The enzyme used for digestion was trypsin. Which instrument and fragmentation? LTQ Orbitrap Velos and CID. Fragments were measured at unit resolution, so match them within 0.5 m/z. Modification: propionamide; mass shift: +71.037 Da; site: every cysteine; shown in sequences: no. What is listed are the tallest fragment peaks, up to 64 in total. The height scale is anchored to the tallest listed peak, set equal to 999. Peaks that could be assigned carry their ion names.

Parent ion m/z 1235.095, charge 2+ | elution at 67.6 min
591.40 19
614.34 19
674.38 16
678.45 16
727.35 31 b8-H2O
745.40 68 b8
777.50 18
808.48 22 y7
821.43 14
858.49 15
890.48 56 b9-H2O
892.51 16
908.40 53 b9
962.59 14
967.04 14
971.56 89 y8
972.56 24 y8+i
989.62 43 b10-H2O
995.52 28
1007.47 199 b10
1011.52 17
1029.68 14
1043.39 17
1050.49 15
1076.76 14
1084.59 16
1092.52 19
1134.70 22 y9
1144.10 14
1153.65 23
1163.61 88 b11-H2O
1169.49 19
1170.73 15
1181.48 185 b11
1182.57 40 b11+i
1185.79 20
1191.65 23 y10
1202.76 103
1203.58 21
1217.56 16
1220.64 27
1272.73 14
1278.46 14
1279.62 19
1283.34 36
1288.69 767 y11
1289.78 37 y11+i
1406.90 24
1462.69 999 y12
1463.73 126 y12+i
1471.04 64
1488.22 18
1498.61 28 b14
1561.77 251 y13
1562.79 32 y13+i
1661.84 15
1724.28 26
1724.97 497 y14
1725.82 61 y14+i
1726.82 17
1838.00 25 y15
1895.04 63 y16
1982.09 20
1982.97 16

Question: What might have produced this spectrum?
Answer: {"MVADASGIYVCPGYYNSSIFLK": "99%"}